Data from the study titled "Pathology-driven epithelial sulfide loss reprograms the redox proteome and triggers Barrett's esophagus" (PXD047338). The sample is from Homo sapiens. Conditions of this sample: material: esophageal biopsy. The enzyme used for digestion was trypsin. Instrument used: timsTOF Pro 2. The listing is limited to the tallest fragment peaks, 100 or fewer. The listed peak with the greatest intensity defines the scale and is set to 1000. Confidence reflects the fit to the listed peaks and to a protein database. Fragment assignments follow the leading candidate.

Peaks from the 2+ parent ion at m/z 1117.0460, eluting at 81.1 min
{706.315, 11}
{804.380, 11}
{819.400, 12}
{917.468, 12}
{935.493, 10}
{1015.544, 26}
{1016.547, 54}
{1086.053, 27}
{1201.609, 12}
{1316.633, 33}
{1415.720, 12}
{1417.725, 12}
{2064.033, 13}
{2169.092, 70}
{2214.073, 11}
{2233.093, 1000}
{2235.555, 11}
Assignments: 917.47 -> b8, 935.49 -> y17++, 1015.54 -> y9, 1201.61 -> y11, 1316.63 -> y12, 2233.09 -> parent
Leading candidate: SM(+15.99)EIEVLVDADPVVDSSQKR (strong, 90%)
PTMs: oxidation on M2 | Calculated monoisotopic mass: 2232.0944 Da | Precursor mass error: -7.6 ppm | Matched intensity: 82% | Bonds covered: 4 of 19 | Source protein: Cytosolic acyl coenzyme A thioester hydrolase (ACOT7, O00154) | Protein's organism: Homo sapiens | Order not fixed by the main ion series: S1-E3, I4-V8, A10-D11, P12-R20